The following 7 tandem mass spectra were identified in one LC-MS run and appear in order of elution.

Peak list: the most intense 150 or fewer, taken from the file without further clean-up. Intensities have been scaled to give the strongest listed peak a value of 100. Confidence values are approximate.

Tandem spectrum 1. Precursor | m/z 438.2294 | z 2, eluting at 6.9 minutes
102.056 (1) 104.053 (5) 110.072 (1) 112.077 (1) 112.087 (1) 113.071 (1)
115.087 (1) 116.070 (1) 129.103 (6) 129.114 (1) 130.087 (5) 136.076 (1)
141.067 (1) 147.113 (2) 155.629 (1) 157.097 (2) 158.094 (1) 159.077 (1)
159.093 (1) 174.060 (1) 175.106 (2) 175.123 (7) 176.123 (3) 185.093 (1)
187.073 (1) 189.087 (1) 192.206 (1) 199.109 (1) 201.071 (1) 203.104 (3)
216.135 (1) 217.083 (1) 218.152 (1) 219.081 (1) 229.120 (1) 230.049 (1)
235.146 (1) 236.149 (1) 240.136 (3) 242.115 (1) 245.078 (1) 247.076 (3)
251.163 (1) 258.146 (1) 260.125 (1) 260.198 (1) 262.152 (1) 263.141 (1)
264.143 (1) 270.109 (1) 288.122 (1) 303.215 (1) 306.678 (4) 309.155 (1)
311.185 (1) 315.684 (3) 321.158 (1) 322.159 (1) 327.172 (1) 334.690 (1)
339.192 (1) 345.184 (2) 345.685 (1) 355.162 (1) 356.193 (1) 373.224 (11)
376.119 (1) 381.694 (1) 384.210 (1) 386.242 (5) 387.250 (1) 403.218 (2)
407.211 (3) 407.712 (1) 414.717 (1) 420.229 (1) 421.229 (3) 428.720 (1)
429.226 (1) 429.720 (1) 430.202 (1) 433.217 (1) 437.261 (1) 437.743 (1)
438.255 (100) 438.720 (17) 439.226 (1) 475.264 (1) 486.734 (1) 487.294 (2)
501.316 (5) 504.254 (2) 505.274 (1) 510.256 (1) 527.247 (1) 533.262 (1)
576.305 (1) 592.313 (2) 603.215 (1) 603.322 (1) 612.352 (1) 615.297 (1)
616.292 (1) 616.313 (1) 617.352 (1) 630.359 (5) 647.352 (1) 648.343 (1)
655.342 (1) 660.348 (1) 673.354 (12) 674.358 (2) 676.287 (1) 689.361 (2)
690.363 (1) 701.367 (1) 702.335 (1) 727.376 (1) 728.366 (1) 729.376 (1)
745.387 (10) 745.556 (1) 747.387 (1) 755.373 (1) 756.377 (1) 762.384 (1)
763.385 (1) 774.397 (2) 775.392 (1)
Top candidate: TTGETPAAK
How sure: confident
Formula: C36H62N10O15; Matched intensity: 18%; Taxon: Nitratidesulfovibrio vulgaris; Observed mass: 874.444 Da
Peak labels:
ion	m/z
E immonium	102.056
y1-H2O	129.103
y1-NH3	130.087
y1	147.113
a2	175.106
b2-H2O	185.093
b2	203.104
y2	218.152
y5-H2O^2	235.146
int PAA	240.136
b3-H2O	242.115
b3	260.125
int TGE-H2O	270.109
int TGE	288.122
y4	386.242
p-H2O^2	429.226
p-NH3^2	429.720
y5	487.294
y7-H2O	655.342
y7	673.354
y7 iso1	674.358
y8	774.397
Another precursor seems to contribute: MDEKPTR (2+, m/z 438.72): b2 247.076, y3 373.224, b3 376.119, y4 501.316, y5 630.359, y6 745.387

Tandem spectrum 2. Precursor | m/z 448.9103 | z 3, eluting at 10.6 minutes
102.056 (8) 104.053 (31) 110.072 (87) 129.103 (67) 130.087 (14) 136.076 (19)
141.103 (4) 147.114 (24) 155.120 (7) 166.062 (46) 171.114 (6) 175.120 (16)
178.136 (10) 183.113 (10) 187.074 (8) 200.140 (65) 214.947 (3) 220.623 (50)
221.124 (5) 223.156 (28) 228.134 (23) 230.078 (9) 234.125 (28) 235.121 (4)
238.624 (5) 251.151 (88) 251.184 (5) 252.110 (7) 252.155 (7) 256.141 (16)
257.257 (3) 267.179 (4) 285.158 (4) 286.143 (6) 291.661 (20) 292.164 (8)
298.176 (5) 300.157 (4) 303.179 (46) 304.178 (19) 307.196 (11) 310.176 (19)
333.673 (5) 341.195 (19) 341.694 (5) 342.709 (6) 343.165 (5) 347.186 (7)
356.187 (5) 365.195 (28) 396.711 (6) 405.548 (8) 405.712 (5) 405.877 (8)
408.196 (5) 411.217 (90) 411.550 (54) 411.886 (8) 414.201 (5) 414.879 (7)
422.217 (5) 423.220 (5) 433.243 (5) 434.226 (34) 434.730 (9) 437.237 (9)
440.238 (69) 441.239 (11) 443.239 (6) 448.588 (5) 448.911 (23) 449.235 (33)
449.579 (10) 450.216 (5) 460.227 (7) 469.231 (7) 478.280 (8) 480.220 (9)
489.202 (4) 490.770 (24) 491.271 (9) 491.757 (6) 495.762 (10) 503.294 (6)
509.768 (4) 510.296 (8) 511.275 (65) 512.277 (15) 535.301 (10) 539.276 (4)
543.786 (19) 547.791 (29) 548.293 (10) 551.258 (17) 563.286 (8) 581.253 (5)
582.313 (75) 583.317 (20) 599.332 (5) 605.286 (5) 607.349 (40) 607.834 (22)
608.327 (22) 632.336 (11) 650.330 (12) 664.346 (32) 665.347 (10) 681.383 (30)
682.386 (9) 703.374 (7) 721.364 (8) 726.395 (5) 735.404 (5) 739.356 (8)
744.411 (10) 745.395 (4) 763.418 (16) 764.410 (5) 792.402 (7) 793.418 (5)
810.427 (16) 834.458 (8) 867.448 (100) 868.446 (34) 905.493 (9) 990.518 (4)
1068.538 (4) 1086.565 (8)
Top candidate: LHNIGEVAAHGAR
How sure: confident
Formula: C57H93N21O17; Matched intensity: 65%; Taxon: Nitratidesulfovibrio vulgaris; Observed mass: 1343.709 Da
Peak labels:
ion	m/z
E immonium	102.056
H immonium	110.072
int IG	171.114
y1	175.120
int GE	187.074
int NI-CO	200.140
y4^2	220.623
y4^2 iso1	221.124
a2	223.156
int NI	228.134
b2	251.151
int HN	252.110
b2 iso1	252.155
y5^2	256.141
int NIG	285.158
int GEV	286.143
y6^2	291.661
y6^2 iso1	292.164
int IGE	300.157
y3	303.179
y7^2	341.195
y7^2 iso1	341.694
b3-H2O	347.186
b3	365.195
y8-H2O^2	396.711
y8^2	405.712
y12^3	411.217
y12^3 iso1	411.550
y12^3 iso2	411.886
int NIGE	414.201
int HNIG	422.217
y9^2	434.226
y9^2 iso1	434.730
y4	440.238
y4 iso1	441.239
p-NH3^3	443.239
p^3	448.911
b4	478.280
y10^2	490.770
y10^2 iso1	491.271
y5	511.275
y5 iso1	512.277
b5	535.301
y11-NH3^2	539.276
y11^2	547.791
y11^2 iso1	548.293
y6	582.313
y6 iso1	583.317
b6	664.346
b6 iso1	665.347
y7	681.383
y7 iso1	682.386
b7-H2O	745.395
b7	763.418
y8	810.427
b8	834.458
y9	867.448
y9 iso1	868.446
b9	905.493
Another precursor seems to contribute: MKDNIHPTVYK (3+, m/z 449.24): y1 147.114, y2 310.176, y4 510.296, y5 607.349, b6 739.356, y6 744.411, y9 1086.565

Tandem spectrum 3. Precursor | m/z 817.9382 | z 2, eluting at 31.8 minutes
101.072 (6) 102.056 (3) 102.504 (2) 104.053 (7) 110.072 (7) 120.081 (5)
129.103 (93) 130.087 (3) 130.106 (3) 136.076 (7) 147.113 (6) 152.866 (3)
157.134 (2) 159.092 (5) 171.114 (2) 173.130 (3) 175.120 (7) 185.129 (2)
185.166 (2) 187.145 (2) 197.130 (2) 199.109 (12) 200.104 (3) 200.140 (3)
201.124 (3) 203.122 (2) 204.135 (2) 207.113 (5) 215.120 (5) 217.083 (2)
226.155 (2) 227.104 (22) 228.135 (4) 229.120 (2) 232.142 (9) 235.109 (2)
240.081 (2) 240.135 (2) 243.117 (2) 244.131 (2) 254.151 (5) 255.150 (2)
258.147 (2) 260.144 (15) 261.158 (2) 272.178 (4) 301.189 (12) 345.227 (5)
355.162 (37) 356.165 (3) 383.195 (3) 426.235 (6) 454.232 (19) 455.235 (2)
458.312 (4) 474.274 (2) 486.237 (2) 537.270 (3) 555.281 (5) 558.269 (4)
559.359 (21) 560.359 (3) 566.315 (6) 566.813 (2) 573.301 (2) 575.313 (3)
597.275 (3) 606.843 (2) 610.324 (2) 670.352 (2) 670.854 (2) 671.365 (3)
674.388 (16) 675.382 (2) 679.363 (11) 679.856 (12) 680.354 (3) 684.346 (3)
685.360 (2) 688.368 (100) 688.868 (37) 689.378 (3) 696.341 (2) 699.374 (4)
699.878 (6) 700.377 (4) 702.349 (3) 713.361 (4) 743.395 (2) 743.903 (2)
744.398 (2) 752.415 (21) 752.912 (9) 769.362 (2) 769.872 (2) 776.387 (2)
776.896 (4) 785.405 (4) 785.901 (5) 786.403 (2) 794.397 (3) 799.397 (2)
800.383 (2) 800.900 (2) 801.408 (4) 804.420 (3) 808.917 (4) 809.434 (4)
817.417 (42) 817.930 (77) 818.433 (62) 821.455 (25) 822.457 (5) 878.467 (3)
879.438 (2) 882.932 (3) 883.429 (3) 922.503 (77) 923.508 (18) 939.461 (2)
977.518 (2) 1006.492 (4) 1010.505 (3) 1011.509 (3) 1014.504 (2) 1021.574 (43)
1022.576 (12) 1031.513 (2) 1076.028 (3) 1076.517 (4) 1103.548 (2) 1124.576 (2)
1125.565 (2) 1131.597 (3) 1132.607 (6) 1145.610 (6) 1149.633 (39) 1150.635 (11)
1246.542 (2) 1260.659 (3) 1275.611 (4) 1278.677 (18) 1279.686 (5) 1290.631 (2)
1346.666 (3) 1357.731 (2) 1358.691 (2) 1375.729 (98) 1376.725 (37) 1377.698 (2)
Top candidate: MKPEQVTFDTLLGR
How sure: confident
Formula: C72H119N19O22S; Matched intensity: 61%; Taxon: Nitratidesulfovibrio vulgaris; Observed mass: 1633.862 Da
Peak labels:
ion	m/z
Q immonium	101.072
E immonium	102.056
M immonium	104.053
F immonium	120.081
int LG	171.114
int VT-CO	173.130
y1	175.120
int PE-CO	199.109
int QV-CO	200.140
int VT	201.124
int DT	217.083
int KP	226.155
int PE	227.104
int QV	228.135
y2	232.142
b2-NH3	243.117
b2	260.144
y3	345.227
int PEQ	355.162
int PEQ iso1	356.165
int PEQV	454.232
int PEQV iso1	455.235
y4	458.312
b4	486.237
int PEQVT	555.281
y5	559.359
y5 iso1	560.359
y10-H2O^2	566.315
y10-H2O^2 iso1	566.813
b5-NH3	597.275
y6	674.388
y12-H2O^2	679.363
y12-NH3^2	679.856
y12-NH3^2 iso1	680.354
y12^2	688.368
y12^2 iso1	688.868
b6-NH3	696.341
int PEQVTF	702.349
y13^2	752.415
y13^2 iso1	752.912
y7	821.455
y7 iso1	822.457
y8	922.503
y8 iso1	923.508
y9	1021.574
y9 iso1	1022.576
b9	1076.517
y10-NH3	1132.607
y10	1149.633
y10 iso1	1150.635
y11-H2O	1260.659
y11	1278.677
y11 iso1	1279.686
y12-NH3	1358.691
y12	1375.729
y12 iso1	1376.725

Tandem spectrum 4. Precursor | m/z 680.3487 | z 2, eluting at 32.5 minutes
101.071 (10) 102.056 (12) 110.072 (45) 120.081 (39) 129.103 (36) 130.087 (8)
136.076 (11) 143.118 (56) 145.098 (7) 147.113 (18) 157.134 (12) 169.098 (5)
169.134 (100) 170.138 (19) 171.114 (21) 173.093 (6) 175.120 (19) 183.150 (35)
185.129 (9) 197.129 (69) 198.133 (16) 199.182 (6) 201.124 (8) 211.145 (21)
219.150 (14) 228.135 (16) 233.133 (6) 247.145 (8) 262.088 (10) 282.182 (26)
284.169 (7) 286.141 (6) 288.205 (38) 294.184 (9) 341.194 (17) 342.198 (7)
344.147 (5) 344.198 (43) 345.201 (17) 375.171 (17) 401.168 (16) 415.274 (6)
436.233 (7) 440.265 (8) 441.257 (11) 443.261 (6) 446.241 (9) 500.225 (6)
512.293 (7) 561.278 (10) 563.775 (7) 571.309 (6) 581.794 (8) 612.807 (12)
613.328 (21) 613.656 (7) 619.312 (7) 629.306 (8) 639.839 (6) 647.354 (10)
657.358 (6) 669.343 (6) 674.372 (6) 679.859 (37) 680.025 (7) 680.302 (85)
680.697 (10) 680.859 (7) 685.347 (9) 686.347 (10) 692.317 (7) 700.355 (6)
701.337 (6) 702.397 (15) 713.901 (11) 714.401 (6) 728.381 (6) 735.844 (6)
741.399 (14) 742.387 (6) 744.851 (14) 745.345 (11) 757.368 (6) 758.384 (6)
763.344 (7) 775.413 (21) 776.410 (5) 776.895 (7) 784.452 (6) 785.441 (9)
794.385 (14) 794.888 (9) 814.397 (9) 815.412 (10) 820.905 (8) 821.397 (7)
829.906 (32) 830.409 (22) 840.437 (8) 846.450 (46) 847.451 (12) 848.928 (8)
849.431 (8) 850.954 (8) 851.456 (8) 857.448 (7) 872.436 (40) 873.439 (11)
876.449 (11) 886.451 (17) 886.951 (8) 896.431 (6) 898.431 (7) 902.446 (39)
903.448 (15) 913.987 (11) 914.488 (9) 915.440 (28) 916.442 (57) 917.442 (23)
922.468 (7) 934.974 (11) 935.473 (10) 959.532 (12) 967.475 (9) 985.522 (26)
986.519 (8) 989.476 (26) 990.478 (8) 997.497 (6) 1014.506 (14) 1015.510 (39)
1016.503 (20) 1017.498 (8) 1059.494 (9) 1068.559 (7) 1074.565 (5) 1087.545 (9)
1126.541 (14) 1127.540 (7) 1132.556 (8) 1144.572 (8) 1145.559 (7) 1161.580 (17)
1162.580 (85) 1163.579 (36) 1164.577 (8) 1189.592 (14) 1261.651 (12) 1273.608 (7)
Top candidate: INM[Oxidation]IMQTAFFK
How sure: fairly confident
Formula: C62H98N14O16S2; Matched intensity: 12%; Taxon: Nitratidesulfovibrio vulgaris; Observed mass: 1358.683 Da
Peak labels:
ion	m/z
Q immonium	101.071
F immonium	120.081
y1-H2O	129.103
y1-NH3	130.087
y1	147.113
b2	228.135
y2	294.184
b3	375.171
y3	441.257
y4	512.293
y6	741.399
y7	872.436
y7 iso1	873.439
y8	985.522
y8 iso1	986.519
y9-CH4SO	1068.559
y9	1132.556
Another precursor seems to contribute: AVPLAVSGAFHSPLMDEAAR (3+, m/z 680.36): b2 171.114, y1 175.120, y4 446.241, y8 902.446, y9 989.476, y10 1126.541, y11 1273.608

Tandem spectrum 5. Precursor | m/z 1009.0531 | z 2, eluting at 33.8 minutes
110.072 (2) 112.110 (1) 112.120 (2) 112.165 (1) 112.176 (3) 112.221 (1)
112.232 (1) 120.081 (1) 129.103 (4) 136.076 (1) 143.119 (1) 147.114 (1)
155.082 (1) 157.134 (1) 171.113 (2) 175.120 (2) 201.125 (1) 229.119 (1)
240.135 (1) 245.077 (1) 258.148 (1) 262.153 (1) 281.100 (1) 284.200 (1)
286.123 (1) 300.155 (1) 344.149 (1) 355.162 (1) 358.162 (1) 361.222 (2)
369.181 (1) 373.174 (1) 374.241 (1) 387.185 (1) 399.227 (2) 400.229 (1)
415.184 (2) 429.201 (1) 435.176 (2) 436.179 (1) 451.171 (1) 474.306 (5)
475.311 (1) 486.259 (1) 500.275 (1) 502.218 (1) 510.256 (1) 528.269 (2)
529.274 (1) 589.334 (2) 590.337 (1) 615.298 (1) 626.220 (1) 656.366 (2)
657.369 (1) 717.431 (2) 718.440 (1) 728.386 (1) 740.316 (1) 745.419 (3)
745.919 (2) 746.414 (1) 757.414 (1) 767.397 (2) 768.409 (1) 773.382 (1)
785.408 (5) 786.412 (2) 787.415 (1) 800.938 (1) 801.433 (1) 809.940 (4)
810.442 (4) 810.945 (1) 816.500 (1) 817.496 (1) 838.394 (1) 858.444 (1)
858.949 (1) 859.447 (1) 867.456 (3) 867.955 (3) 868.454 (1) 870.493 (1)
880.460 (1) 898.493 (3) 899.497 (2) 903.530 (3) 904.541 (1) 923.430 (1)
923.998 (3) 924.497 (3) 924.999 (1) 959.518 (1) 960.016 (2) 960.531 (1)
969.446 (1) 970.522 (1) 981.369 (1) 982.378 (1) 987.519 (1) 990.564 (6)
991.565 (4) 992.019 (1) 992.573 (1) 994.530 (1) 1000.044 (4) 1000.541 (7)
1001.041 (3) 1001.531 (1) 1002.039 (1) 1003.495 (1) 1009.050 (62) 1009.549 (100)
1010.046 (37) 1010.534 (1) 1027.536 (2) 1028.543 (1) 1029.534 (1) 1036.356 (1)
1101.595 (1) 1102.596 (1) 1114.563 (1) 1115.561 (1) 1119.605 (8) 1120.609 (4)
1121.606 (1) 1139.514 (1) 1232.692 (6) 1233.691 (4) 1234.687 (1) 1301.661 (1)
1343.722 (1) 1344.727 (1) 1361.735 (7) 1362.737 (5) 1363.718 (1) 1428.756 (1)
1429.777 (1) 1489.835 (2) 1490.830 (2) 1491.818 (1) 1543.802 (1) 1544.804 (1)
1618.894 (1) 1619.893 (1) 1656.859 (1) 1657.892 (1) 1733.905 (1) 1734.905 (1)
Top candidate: VAIDEKEIESSVKDIVSR
How sure: confident
Formula: C86H149N23O32; Matched intensity: 90%; Taxon: Nitratidesulfovibrio vulgaris; Observed mass: 2016.092 Da
Peak labels:
ion	m/z
a2	143.119
b2	171.113
y1	175.120
int ID-CO	201.125
int ID	229.119
int EK-H2O	240.135
int DE	245.077
int EK	258.148
y2	262.153
b3	284.200
int AID	300.155
int DEK-H2O	355.162
int IDE	358.162
y3	361.222
int DEK	373.174
b4	399.227
b4 iso1	400.229
int AIDE	429.201
y4	474.306
y4 iso1	475.311
int IDEK	486.259
a5	500.275
int DEKE	502.218
b5-H2O	510.256
b5	528.269
b5 iso1	529.274
y5	589.334
y5 iso1	590.337
b6	656.366
b6 iso1	657.369
y6	717.431
y6 iso1	718.440
y13^2	745.419
y13^2 iso1	745.919
y13^2 iso2	746.414
a7	757.414
b7-H2O	767.397
b7	785.408
b7 iso1	786.412
b7 iso2	787.415
y14-H2O^2	800.938
y14-H2O^2 iso1	801.433
y14^2	809.940
y14^2 iso1	810.442
y14^2 iso2	810.945
y7	816.500
y15-H2O^2	858.444
y15-H2O^2 iso1	858.949
y15-H2O^2 iso2	859.447
y15^2	867.456
y15^2 iso1	867.955
y15^2 iso2	868.454
a8	870.493
b8	898.493
b8 iso1	899.497
y8	903.530
y8 iso1	904.541
y16^2	923.998
y16^2 iso1	924.497
y16^2 iso2	924.999
y17^2	959.518
y17^2 iso1	960.016
y9	990.564
y9 iso1	991.565
y9 iso2	992.573
p-H2O^2	1000.044
p-NH3^2	1000.541
p-NH3^2 iso1	1001.041
p^2	1009.050
p^2 iso1	1009.549
p^2 iso2	1010.046
b9	1027.536
b9 iso1	1028.543
y10-H2O	1101.595
y10-H2O iso1	1102.596
b10	1114.563
b10 iso1	1115.561
y10	1119.605
y10 iso1	1120.609
y10 iso2	1121.606
y11	1232.692
y11 iso1	1233.691
y11 iso2	1234.687
y12-H2O	1343.722
y12-H2O iso1	1344.727
y12	1361.735
y12 iso1	1362.737
b13	1428.756
y13	1489.835
y13 iso1	1490.830
b14	1543.802
b14 iso1	1544.804
y15	1733.905
y15 iso1	1734.905

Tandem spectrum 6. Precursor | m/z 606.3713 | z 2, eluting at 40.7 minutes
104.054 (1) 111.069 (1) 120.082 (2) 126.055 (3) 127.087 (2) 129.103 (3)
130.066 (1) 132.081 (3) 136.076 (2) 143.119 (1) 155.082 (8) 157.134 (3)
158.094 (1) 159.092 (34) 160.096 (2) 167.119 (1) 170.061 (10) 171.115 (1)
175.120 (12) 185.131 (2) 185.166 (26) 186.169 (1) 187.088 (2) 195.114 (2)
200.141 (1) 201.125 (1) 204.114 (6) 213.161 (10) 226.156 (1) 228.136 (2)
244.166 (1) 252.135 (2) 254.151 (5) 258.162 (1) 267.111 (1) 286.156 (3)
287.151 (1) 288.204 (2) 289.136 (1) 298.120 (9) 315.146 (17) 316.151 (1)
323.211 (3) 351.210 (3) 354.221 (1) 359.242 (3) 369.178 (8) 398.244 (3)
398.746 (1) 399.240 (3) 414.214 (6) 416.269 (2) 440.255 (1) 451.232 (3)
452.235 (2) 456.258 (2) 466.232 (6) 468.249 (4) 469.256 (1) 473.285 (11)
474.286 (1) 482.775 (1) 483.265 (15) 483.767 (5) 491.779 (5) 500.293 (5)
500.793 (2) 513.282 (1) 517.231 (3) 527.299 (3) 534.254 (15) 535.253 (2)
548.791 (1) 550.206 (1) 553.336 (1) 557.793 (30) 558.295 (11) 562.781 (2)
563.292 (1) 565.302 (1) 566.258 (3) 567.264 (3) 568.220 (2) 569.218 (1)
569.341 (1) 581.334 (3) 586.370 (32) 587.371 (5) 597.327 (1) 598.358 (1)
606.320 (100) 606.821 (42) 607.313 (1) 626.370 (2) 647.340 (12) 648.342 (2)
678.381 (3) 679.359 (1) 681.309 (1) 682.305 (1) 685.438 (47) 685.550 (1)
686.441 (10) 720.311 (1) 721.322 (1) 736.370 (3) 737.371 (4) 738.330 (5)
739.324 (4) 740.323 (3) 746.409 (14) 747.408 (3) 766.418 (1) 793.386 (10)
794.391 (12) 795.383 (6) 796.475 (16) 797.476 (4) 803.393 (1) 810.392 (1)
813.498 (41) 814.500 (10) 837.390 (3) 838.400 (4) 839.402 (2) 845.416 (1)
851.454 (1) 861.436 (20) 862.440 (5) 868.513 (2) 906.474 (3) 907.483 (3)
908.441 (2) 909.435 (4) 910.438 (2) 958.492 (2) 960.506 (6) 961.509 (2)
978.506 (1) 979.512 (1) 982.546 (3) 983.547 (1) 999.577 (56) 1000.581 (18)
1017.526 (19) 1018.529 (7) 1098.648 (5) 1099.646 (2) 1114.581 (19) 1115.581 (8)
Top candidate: IVWQVLNALR
How sure: confident
Formula: C57H94N16O13; Matched intensity: 43%; Taxon: Nitratidesulfovibrio vulgaris; Observed mass: 1210.728 Da
Peak labels:
ion	m/z
int AL-CO	157.134
y1-NH3	158.094
W immonium	159.092
W immonium iso1	160.096
y1	175.120
int AL	185.131
a2	185.166
a2 iso1	186.169
int QV-CO	200.141
b2	213.161
int QV	228.136
int VW-CO	258.162
int VW	286.156
int WQ-CO	287.151
y2	288.204
int WQ	315.146
int WQ iso1	316.151
y3	359.242
int VLNA	398.244
b3	399.240
int VWQ	414.214
y4-NH3	456.258
y4	473.285
y4 iso1	474.286
y8-NH3^2	491.779
y8^2	500.293
y8^2 iso1	500.793
int VWQV	513.282
b4	527.299
y5-NH3	569.341
y5	586.370
y5 iso1	587.371
b5	626.370
y6	685.438
y6 iso1	686.441
y7-NH3	796.475
y7-NH3 iso1	797.476
y7	813.498
y7 iso1	814.500
y8-NH3	982.546
y8-NH3 iso1	983.547
y8	999.577
y8 iso1	1000.581
y9	1098.648
y9 iso1	1099.646
Another precursor seems to contribute: EHWDIGVALGGLDFER (3+, m/z 605.30): b2 267.111, y3 451.232, y4 566.258, b4 568.220, y6 736.370, y7 793.386, b7 837.390, y8 906.474

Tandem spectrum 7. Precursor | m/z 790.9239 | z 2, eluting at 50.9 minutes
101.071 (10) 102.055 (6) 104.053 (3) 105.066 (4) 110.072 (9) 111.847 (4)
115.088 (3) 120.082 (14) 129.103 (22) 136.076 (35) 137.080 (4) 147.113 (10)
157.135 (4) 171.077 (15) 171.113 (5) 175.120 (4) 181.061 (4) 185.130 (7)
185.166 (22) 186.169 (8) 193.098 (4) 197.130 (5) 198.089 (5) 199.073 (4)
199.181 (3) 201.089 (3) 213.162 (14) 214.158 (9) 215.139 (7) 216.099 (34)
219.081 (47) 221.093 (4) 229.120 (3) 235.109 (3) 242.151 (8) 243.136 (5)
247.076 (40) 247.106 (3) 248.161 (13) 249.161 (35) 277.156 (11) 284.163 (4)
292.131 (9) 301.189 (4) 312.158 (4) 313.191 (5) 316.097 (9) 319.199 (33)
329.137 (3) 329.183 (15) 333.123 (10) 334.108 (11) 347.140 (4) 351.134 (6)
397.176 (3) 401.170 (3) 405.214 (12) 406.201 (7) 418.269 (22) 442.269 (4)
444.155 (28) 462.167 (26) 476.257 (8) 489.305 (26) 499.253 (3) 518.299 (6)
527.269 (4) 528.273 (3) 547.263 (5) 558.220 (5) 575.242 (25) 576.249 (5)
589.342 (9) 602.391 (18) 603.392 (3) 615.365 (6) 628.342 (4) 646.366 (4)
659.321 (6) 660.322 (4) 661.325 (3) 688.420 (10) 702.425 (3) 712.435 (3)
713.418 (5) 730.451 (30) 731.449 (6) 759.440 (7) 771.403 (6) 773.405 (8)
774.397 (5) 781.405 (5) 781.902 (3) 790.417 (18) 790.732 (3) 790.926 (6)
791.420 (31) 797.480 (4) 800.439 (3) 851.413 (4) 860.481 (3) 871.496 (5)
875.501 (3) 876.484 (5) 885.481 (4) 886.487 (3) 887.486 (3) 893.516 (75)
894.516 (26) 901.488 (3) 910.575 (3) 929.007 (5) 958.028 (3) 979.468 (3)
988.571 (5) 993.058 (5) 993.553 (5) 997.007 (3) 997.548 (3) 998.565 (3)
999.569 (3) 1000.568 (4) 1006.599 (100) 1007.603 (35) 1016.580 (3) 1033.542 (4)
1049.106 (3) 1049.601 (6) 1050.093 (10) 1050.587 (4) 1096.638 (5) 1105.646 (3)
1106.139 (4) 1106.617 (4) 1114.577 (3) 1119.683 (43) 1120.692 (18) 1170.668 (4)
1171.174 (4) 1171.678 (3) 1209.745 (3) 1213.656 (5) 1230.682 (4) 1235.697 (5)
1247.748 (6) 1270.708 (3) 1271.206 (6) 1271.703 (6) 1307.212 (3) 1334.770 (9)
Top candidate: DMSQILYQIAVATK
How sure: confident
Formula: C70H117N17O22S; Matched intensity: 65%; Taxon: Nitratidesulfovibrio vulgaris; Observed mass: 1579.833 Da
Peak labels:
ion	m/z
Q immonium	101.071
M immonium	104.053
y1-H2O	129.103
Y immonium	136.076
Y immonium iso1	137.080
y1	147.113
int IA-CO	157.135
int AV	171.113
int IA	185.130
int SQ-H2O	198.089
int QI-CO	214.158
int SQ	216.099
a2	219.081
int QI	242.151
b2	247.076
y2	248.161
int LY-CO	249.161
int LY	277.156
int YQ	292.131
y3-H2O	301.189
int QIA	313.191
b3-H2O	316.097
y3	319.199
int SQI	329.183
b3	334.108
int MSQ	347.140
int LYQ	405.214
y4	418.269
int SQIL	442.269
b4-H2O	444.155
b4	462.167
y5	489.305
int QILY	518.299
b5-NH3	558.220
b5	575.242
b5 iso1	576.249
y6	602.391
y6 iso1	603.392
y11-H2O^2	615.365
y7-H2O	712.435
y7-NH3	713.418
y7	730.451
y7 iso1	731.449
p^2	790.926
b7	851.413
y8-H2O	875.501
y8-NH3	876.484
y8	893.516
y8 iso1	894.516
b8	979.468
y9-H2O	988.571
y9	1006.599
y9 iso1	1007.603
y10	1119.683
y10 iso1	1120.692
y11	1247.748
y12	1334.770

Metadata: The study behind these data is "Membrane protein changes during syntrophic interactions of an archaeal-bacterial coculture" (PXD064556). Species in the dataset: Nitratidesulfovibrio vulgaris str. Hildenborough and Methanococcus maripaludis S2. The protein sample was treated with trypsin for digestion. MS2 spectra: HCD, acquired on Orbitrap Exploris 480.